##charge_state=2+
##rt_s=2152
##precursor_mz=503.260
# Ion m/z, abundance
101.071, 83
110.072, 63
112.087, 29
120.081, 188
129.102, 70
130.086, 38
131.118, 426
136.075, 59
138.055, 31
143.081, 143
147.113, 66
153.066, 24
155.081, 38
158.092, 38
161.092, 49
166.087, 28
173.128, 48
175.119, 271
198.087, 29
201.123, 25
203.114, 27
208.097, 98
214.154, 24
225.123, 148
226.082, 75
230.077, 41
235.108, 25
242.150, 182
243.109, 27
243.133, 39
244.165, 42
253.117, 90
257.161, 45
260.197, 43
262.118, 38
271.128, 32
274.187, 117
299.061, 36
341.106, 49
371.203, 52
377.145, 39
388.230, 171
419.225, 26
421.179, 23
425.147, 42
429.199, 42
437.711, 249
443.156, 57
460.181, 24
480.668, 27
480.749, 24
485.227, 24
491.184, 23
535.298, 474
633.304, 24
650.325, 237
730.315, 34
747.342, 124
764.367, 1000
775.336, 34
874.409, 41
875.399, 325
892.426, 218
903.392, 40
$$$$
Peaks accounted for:
- 175.119: y1
- 274.187: y2
- 388.230: y3
- 535.298: y4
- 650.325: y5
- 764.367: y6
- 892.426: y7
- 242.150: b2
- 158.092: y1-NH3
- 257.161: y2-NH3
- 371.203: y3-NH3
- 633.304: y5-NH3
- 747.342: y6-NH3
- 874.409: y7-H2O
- 875.399: y7-NH3
- 437.711: y7-H2O^2
- 225.123: b2-NH3
- 214.154: a2
- 230.077: int ND
- 243.109: int QN
- 262.118: int FN
- 377.145: int NDF
- 491.184: int NDFN
- 101.071: imm. Q
- 112.087: imm. R-NH3
- 120.081: imm. F
Possible identities:
  IQNDFNVR | almost certain, 99%
Theoretical neutral mass: 1004.5039 Da
Explained intensity: 67%
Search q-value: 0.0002
Protein's organism: Drosophila melanogaster
Order not shown by the fragments: none

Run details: Species of origin: Drosophila melanogaster. Digest: trypsin. The mass spectrometer used was Q Exactive, with HCD as the fragmentation method.